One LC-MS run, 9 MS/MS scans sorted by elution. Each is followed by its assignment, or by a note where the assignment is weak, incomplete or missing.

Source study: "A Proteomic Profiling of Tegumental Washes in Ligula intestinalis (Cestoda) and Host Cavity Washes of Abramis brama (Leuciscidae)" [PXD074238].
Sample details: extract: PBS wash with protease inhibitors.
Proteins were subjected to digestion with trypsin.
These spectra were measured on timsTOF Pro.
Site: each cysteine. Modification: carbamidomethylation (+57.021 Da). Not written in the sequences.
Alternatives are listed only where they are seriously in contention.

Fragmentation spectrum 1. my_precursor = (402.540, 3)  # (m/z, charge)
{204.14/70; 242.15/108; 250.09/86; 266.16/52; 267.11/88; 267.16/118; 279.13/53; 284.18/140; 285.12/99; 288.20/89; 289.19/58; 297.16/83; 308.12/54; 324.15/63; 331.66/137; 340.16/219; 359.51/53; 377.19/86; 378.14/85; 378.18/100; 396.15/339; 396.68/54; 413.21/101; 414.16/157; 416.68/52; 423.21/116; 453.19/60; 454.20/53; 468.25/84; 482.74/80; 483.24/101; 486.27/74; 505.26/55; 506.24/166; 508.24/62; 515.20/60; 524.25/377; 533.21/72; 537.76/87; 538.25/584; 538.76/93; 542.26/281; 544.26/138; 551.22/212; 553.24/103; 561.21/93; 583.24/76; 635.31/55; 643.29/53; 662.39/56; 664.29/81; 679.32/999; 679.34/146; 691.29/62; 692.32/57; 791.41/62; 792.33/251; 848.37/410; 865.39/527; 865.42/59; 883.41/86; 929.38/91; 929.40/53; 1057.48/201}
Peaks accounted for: 284.18 -> y2; 413.21 -> y3; 542.26 -> y4; 679.32 -> y5; 340.16 -> y5++; 865.39 -> y6; 482.74 -> y7++; 242.15 -> b2; 524.25 -> y4-H2O; 848.37 -> y6-NH3; 537.76 -> y8-H2O++; 538.25 -> y8-NH3++; 267.11 -> int HE; 324.15 -> int WH; 378.14 -> int HEE-H2O; 396.15 -> int HEE; 423.21 -> int VWH; 533.21 -> int HEEH
Proposed peptides:
1. IQVWHEEHK (99%)
Monoisotopic mass: 1204.5989 Da | Cleavages seen: 6 of 8 | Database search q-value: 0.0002 | Residues the ladder does not order: I1-Q2, H8-K9

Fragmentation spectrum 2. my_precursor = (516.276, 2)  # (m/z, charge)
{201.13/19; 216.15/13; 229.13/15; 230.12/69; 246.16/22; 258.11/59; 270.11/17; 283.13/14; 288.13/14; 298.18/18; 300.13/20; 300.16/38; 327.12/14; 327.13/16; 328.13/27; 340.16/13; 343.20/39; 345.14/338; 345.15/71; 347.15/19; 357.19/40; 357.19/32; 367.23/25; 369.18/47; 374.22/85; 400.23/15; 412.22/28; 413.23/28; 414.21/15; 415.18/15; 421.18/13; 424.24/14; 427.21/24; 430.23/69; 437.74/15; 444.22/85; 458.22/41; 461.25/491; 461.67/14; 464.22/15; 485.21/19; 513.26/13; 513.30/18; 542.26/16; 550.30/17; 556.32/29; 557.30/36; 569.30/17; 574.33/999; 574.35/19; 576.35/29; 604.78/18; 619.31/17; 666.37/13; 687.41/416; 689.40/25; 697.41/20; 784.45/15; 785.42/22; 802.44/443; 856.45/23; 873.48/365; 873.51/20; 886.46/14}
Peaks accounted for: 246.16 -> y2; 374.22 -> y3; 461.25 -> y4; 574.33 -> y5; 687.41 -> y6; 802.44 -> y7; 873.48 -> y8; 230.12 -> b3; 345.14 -> b4; 458.22 -> b5; 229.13 -> y2-NH3; 357.19 -> y3-NH3; 444.22 -> y4-NH3; 556.32 -> y5-H2O; 557.30 -> y5-NH3; 785.42 -> y7-NH3; 856.45 -> y8-NH3; 327.13 -> b4-H2O; 430.23 -> a5; 300.16 -> int ADI
Proposed peptides:
1. SAADIISQAR (75%)
2. SAADLISQAR (25%)
I/L variants: identical fragment masses.

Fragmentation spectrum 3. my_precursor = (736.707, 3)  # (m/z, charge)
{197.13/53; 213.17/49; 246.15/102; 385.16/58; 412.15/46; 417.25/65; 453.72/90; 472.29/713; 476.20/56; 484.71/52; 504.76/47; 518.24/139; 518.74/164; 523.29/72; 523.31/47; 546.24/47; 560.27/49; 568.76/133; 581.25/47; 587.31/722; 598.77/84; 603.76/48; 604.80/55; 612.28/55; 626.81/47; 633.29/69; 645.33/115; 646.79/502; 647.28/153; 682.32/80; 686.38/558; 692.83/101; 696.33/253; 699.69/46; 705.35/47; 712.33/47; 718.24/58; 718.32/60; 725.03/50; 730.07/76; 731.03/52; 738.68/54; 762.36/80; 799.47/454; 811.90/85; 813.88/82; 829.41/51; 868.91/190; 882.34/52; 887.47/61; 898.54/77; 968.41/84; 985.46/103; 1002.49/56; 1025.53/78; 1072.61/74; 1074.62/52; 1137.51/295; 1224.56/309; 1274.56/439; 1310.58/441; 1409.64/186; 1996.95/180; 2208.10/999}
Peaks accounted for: 472.29 -> y4; 587.31 -> y5; 686.38 -> y6; 799.47 -> y7; 898.54 -> y8; 1072.61 -> y10; 829.41 -> y15++; 453.72 -> b8++; 518.24 -> b9++; 568.76 -> b10++; 612.28 -> b11++; 1310.58 -> b12; 1409.64 -> b13; 868.91 -> b16++; 603.76 -> b11-NH3++; 646.79 -> b12-H2O++; 647.28 -> b12-NH3++; 696.33 -> b13-H2O++; 731.03 -> p-NH3+++; 2208.10 -> p; 518.74 -> b9++ iso1
Proposed peptides:
1. LVNSHSMHETSSVLVDPVTR (99%)
Monoisotopic mass: 2207.1005 Da | Cleavages seen: 10 of 19 | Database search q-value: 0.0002 | Residues the ladder does not order: L1-H5, S6-H8, P17-R20

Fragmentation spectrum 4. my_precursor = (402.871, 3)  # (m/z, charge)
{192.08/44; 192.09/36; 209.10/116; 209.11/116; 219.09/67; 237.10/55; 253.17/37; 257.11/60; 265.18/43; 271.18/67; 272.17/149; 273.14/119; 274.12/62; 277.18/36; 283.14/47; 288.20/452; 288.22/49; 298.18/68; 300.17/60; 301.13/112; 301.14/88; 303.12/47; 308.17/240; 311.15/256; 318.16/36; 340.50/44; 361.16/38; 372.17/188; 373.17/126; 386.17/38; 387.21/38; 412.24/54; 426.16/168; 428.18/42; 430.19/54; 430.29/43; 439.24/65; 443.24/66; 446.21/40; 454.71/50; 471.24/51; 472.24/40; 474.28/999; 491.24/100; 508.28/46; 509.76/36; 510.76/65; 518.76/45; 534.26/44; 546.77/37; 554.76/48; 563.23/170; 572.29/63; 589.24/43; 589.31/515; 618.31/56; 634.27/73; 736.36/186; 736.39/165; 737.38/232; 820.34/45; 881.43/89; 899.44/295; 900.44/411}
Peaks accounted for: 288.20 -> y2; 474.28 -> y3; 589.31 -> y4; 736.39 -> y5; 899.44 -> y6; 518.76 -> y7++; 308.17 -> b3; 471.24 -> b4; 618.31 -> b5; 271.18 -> y2-NH3; 572.29 -> y4-NH3; 881.43 -> y6-H2O; 443.24 -> a4; 209.10 -> int AH; 272.17 -> int WI-CO; 273.14 -> int HY-CO; 300.17 -> int WI; 301.13 -> int HY; 372.17 -> int AHY; 563.23 -> int HYFD
Proposed peptides:
1. VAHYFDWIR (99%)
Monoisotopic mass: 1205.5982 Da | Cleavages seen: 6 of 8 | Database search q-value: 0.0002 | Residues the ladder does not order: V1-A2, I8-R9

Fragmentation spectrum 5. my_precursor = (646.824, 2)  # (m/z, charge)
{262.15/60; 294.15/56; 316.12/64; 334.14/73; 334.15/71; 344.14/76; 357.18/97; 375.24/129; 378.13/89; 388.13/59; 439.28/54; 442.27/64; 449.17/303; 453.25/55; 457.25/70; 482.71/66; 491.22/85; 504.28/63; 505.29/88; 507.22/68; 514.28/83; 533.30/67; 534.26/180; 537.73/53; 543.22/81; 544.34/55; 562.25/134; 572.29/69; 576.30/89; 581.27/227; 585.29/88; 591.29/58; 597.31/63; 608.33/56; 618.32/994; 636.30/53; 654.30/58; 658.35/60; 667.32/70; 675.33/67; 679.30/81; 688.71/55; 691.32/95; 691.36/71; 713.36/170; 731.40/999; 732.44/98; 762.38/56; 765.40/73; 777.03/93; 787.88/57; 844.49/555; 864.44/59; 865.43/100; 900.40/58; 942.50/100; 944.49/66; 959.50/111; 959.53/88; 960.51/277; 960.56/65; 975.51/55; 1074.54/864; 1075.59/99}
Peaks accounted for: 262.15 -> y2; 375.24 -> y3; 504.28 -> y4; 618.32 -> y5; 731.40 -> y6; 844.49 -> y7; 959.53 -> y8; 1074.54 -> y9; 334.14 -> b3; 449.17 -> b4; 562.25 -> b5; 675.33 -> b6; 942.50 -> y8-NH3; 900.40 -> b8-H2O; 534.26 -> a5; 344.14 -> int DDI; 357.18 -> int INE; 378.13 -> int FDD
Proposed peptides:
1. AFDDIINELSR (99%)
Monoisotopic mass: 1291.6408 Da | Cleavages seen: 8 of 10 | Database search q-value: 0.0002 | Residues the ladder does not order: A1-F2, S10-R11

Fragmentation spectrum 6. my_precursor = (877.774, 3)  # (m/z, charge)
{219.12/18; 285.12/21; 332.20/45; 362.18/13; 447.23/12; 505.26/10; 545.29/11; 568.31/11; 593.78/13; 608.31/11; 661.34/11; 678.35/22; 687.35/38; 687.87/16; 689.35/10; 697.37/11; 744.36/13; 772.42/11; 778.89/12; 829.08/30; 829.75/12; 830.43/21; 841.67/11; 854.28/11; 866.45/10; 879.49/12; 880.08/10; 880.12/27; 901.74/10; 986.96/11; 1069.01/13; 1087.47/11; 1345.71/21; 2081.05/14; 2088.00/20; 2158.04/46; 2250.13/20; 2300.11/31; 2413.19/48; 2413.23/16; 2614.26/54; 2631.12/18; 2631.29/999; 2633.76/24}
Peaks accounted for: 285.12 -> y2; 568.31 -> y5; 778.89 -> y14++; 2158.04 -> y20; 2300.11 -> y22; 2413.19 -> y23; 332.20 -> b3; 687.35 -> b14++; 772.42 -> b16++; 678.35 -> b14-H2O++; 2631.29 -> p
Proposed peptides:
1. AFLAAADKDGDGKIGIDEFEALVHE (90%)
Monoisotopic mass: 2630.2864 Da | Cleavages seen: 8 of 24 | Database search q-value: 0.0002 | Residues the ladder does not order: A1-F2, A6-D11, G12-I14, G15-I16, D17-E20, A21-V23, H24-E25

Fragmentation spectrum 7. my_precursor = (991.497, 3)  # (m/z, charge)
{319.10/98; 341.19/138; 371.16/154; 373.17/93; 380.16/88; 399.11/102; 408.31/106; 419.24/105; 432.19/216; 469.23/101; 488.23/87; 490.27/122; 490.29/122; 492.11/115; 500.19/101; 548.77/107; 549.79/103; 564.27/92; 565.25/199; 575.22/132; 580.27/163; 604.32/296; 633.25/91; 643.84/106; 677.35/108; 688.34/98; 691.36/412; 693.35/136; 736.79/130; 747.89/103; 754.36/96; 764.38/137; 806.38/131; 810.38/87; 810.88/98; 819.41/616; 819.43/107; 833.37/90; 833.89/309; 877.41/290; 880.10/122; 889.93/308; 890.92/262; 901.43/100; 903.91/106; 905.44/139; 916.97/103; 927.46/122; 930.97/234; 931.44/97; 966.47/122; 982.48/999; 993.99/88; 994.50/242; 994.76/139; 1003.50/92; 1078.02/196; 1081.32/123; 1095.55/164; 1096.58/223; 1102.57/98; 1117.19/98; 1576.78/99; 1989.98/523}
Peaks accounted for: 982.48 -> y8; 1095.55 -> y9; 432.19 -> b4; 877.41 -> b8; 1102.57 -> b10; 833.37 -> b15++; 889.93 -> b16++; 1576.78 -> y14-H2O; 927.46 -> y16-NH3++; 1096.58 -> y19-NH3++
Proposed peptides:
1. ATCVFGQLPKFEDGDLVLFQSNAM(+15.99)LR (60%)
2. ATCVFGQLP(+15.99)KFEDGDLVLFQSNAMLR (30%)
Localization is not certain.

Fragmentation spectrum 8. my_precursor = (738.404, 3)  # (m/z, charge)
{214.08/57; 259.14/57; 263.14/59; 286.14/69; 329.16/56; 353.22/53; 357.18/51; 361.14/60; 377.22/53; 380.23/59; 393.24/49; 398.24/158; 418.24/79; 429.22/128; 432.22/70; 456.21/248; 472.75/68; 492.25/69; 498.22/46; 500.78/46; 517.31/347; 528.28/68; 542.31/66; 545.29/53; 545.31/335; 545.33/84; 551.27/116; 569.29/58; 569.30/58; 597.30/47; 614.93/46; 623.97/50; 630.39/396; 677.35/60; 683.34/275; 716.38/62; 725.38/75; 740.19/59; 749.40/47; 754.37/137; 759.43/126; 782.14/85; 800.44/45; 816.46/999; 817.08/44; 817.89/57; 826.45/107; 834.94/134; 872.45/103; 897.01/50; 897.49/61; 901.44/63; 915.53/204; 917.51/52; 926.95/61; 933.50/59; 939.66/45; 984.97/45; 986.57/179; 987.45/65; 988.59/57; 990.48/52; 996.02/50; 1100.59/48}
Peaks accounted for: 517.31 -> y4; 630.39 -> y5; 759.43 -> y6; 816.46 -> y7; 915.53 -> y8; 986.57 -> y9; 834.94 -> y15++; 398.24 -> b5; 545.31 -> b6; 872.45 -> b9; 259.14 -> y2-NH3; 286.14 -> int VGE; 357.18 -> int AVGE; 456.21 -> int PTEQ; 683.34 -> int PTEQLN
Proposed peptides:
1. VGIGAFPTEQLNAVGELLQTR (99%)
Monoisotopic mass: 2212.1852 Da | Cleavages seen: 9 of 20 | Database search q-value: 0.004 | Residues the ladder does not order: V1-A5, P7-E9, Q10-N12, L18-R21

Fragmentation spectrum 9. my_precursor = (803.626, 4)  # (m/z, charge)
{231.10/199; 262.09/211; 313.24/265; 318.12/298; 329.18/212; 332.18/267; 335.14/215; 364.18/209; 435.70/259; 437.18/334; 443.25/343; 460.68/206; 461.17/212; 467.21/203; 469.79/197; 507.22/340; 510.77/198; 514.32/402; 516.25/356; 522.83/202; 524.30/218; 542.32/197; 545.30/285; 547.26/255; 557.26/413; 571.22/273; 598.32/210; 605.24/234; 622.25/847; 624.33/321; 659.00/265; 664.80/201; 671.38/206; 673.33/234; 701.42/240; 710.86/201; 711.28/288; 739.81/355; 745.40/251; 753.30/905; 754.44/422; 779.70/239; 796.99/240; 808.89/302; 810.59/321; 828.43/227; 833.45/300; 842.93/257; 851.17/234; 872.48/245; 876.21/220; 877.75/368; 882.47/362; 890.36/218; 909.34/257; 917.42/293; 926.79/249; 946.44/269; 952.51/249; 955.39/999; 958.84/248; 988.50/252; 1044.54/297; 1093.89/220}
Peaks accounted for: 507.22 -> y4; 622.25 -> y5; 753.30 -> y6; 955.39 -> y8; 542.32 -> b5; 524.30 -> b5-H2O
Proposed peptides:
1. VIVTEIDPINALQAAMEGYEVTTMDEACK (60%)